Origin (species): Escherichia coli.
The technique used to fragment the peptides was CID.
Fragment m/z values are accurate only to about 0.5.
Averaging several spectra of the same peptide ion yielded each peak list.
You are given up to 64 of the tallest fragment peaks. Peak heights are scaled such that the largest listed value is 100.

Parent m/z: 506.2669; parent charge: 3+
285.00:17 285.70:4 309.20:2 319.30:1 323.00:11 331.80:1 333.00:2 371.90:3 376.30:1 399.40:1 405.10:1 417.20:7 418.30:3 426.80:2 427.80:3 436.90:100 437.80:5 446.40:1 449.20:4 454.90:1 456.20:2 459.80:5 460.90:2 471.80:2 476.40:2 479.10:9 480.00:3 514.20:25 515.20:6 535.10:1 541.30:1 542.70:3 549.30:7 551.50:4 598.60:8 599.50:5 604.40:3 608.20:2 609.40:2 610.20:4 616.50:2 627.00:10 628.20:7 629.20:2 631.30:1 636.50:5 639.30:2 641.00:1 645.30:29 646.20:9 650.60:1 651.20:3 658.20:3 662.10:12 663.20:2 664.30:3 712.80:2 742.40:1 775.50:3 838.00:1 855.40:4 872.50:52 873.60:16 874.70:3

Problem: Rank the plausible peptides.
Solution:
#1 SQSNPMPIIMVTAK, probability 0.99

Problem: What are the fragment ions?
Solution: 436.90 [y8 2+] | 872.50 [y8] | 645.30 [b6] | 514.20 [b5] | 873.60 [y8 iso1] | 646.20 [b6 iso1] | 417.20 [b4] | 549.30 [y5] | 515.20 [b5 iso1] | 855.40 [b8] | 775.50 [y7]